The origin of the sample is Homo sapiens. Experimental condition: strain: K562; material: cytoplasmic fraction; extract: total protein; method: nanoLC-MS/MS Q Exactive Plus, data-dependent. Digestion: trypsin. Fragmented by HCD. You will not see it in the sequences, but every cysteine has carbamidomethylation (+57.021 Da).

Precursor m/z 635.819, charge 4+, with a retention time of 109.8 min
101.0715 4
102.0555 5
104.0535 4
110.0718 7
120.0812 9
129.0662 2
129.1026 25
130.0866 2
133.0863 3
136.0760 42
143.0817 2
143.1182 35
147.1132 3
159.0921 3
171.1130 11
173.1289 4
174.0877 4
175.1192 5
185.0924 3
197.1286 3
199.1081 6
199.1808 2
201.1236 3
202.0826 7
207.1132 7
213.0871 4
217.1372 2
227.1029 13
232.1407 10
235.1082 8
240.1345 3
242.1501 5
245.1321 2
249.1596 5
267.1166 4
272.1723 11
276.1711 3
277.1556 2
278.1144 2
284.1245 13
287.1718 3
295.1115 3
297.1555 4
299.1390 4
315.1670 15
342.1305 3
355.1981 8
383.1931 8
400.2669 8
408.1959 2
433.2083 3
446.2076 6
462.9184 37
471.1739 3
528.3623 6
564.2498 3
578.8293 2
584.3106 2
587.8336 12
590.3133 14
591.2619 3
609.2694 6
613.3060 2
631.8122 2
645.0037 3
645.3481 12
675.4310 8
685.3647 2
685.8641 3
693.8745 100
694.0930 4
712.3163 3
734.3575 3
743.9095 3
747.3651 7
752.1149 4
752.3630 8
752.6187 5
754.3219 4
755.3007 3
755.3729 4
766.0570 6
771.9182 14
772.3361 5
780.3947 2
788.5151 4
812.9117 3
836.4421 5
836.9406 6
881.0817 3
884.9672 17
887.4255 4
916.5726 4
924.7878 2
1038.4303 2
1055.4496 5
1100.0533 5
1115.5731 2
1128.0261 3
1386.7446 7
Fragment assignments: 175.1192 (y(1) +R); 272.1723 (y(2) +P); 400.2669 (y(3) +K); 528.3623 (y(4) +K); 675.4310 (y(5) +F); 788.5151 (y(6) +L); 916.5726 (y(7) +Q); 587.8336 (y(9)^2 +EE); 645.3481 (y(10)^2 +D); 1386.7446 (y(11) +P); 693.8745 (y(11)^2); 462.9184 (y(11)^3); 771.9182 (y(13)^2 +GV); 836.4421 (y(14)^2 +E); 884.9672 (y(15)^2 +P); 590.3133 (y(15)^3); 780.3947 (y(19)^3); 202.0826 (b(2) +NS); 315.1670 (b(3) +L); 446.2076 (b(4) +M); 609.2694 (b(5) +Y); 772.3361 (b(6) +Y); 1055.4496 (b(9) +PEG); 578.8293 (y(9)-H2O^2); 685.3647 (y(11)-NH3^2); 297.1555 (b(3)-H2O); 591.2619 (b(5)-H2O); 754.3219 (b(6)-H2O); 755.3007 (b(6)-NH3); 1038.4303 (b(9)-NH3); 174.0877 (a(2)); 287.1718 (a(3)); 173.1289 (int. SL-CO); 185.0924 (int. PD-CO); 197.1286 (int. VP); 199.1081 (int. PE-CO); 201.1236 (int. SL); 213.0871 (int. PD); 217.1372 (int. LM-CO); 227.1029 (int. PE); 242.1501 (int. QL); 245.1321 (int. LM); 267.1166 (int. MY-CO); 276.1711 (int. FK); 284.1245 (int. PEG); 295.1115 (int. MY); 342.1305 (int. PDE); 383.1931 (int. PEGV); 408.1959 (int. LMY); 471.1739 (int. PDEE); 712.3163 (int. PDEEQL); 101.0715 (Imm-Q); 102.0555 (Imm-E); 104.0535 (Imm-M); 120.0812 (Imm-F); 136.0760 (Imm-Y); 685.8641 (y(11)-NH3^2 iso1); 836.9406 (y(14)^2 iso1)
Peptide call: NSLMYYPEGVPDEEQLFKKPR
Confidence: confident
Mods: none | Molecular formula: C115H174N28O35S | Monoisotopic mass: 2539.2417 Da | Bond coverage: 18 of 20 | From protein: Splicing factor ESS-2 homolog (ESS2, Q96DF8) | Location: 222-242 | Taxon: Homo sapiens | Precursor neutral mass: 2539.247 Da